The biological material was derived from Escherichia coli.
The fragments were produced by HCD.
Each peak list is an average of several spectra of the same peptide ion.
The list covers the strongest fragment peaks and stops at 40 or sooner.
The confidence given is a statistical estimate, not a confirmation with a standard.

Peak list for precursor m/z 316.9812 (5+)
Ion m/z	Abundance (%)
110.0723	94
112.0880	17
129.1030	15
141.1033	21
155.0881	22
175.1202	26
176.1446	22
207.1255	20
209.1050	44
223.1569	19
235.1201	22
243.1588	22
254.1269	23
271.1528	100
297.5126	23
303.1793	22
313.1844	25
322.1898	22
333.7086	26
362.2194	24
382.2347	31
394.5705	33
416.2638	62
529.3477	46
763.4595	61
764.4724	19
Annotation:
  175.1202 y(1)+
  303.1793 y(2)+
  416.2638 y(3)+
  529.3477 y(4)+
  333.7086 y(5)++
  763.4595 y(6)+
  382.2347 y(6)++
  362.2194 y(9)+++
  394.5705 y(10)+++
  271.1528 b(2)+
  254.1269 b(2)-NH3+
  243.1588 a(2)+
  207.1255 internal-PH-CO
  209.1050 internal-AH
  235.1201 internal-PH
  322.1898 internal-AHL
  110.0723 imm(H)
  112.0880 imm(R-NH3)
  764.4724 y(6)+ isotope
Putative peptide: RNEPAHLPHILQR, 99%
Formula: C69H113N25O18 | Calculated monoisotopic mass: 1579.8695 Da | Bond coverage: 9 of 12 | Species: Escherichia coli | Residues whose order the peaks leave open: R1-N2, A5-L7